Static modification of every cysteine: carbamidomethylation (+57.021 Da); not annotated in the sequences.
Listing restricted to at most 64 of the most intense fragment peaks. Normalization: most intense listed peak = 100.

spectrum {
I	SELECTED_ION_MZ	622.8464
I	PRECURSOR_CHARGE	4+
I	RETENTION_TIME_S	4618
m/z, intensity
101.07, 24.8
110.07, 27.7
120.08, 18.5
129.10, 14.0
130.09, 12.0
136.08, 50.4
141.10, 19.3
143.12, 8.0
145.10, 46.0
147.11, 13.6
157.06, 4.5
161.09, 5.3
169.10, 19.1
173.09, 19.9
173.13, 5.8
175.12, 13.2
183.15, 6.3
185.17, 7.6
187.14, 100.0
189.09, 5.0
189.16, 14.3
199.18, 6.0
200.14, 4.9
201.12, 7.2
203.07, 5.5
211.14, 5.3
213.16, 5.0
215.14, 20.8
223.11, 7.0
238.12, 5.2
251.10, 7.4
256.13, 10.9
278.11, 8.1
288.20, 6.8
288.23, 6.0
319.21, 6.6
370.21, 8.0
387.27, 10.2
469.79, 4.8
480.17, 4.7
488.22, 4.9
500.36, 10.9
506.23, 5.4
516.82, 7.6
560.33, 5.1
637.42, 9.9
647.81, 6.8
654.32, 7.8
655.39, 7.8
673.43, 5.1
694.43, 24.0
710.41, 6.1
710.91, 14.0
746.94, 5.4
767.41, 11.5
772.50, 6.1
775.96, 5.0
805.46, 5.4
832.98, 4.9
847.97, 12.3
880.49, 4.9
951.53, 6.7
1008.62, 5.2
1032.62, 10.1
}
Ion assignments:
  147.11 y_1
  187.14 y_3++
  694.43 y_6
  1032.62 y_9
  516.82 y_9++
  560.33 y_10++
  189.09 b_2
  654.32 b_6
  767.41 b_7
  880.49 b_8
  951.53 b_9
  129.10 y_1-H2O
  130.09 y_1-NH3
  805.46 y_7-NH3
  161.09 a_2
  238.12 int. PAS-H2O
  256.13 int. PAS
  506.23 int. PASYS
  101.07 imm Q
  110.07 imm H
  136.08 imm Y
Best match: TSSIHQLIAPASYSPIQPHSLIK
Estimated confidence: good
Calculated mass: 2487.3486 Da | Error: +3.2 ppm | Backbone bonds with an ion: 10 of 22 | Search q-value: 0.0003 | Protein match: Polyhomeotic-like protein 3 (PHC3, Q8NDX5) | Position in protein: 285-307

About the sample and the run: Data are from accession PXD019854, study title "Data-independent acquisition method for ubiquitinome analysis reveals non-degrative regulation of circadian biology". The sample under study is from Homo sapiens. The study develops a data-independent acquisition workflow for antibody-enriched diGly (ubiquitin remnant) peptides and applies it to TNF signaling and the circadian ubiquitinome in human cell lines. Digestion: trypsin. Mass spectrometer: Q Exactive. Fragmentation method: HCD.